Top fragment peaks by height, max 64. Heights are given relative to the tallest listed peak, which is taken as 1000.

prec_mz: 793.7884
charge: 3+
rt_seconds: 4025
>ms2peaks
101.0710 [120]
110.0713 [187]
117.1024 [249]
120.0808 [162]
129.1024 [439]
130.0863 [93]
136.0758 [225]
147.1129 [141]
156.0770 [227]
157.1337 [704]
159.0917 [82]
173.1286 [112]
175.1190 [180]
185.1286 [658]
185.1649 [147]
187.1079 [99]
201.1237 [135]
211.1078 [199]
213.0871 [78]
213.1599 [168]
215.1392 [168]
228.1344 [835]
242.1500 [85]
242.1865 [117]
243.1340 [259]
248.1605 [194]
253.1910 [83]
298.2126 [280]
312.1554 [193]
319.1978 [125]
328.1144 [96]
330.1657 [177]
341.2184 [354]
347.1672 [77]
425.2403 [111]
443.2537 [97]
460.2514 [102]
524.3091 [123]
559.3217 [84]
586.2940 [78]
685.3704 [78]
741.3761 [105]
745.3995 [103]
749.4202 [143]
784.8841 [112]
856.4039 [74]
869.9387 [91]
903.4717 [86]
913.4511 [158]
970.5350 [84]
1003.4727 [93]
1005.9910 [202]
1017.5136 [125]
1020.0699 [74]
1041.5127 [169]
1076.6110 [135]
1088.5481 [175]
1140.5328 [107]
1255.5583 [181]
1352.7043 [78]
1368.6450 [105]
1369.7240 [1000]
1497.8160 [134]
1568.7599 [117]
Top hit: VQLVETVIKPALANGTWVIGDR
Match probability: 99%
Could also be: nothing close
Cleavages seen: 13 of 21; Residues whose order the peaks leave open: V1-Q2, E5-I8, P10-L12, G15-T16, G20-D21
What each peak is: y1 175.1190; y3 347.1672; y4 460.2514; y5 559.3217; y6 745.3995; y8 903.4717; y9 1017.5136; y10 1088.5481; y13 1369.7240; y13 2+ 685.3704; y14 1497.8160; y14 2+ 749.4202; y18 2+ 970.5350; y19 2+ 1020.0699; y20 2+ 1076.6110; b2 228.1344; b3 341.2184; y13-NH3 1352.7043; b2-NH3 211.1078; VET-H2O internal 312.1554; VET internal 330.1657; LVET internal 443.2537; imm Q 101.0710; imm W 159.0917
Probably co-isolated: ALLAGQSGISLIDHFDTSAYATK, 3+, precursor 793.75. Ions: y1 147.1129; b2 185.1286; y2 248.1605; b3 298.2126; y3 319.1978; y7 741.3761; y8 856.4039; y9 1003.4727; y10 1140.5328; y11 1255.5583; y12 1368.6450; y14 1568.7599

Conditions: Proteolytic enzyme: trypsin. The fragments were produced by HCD.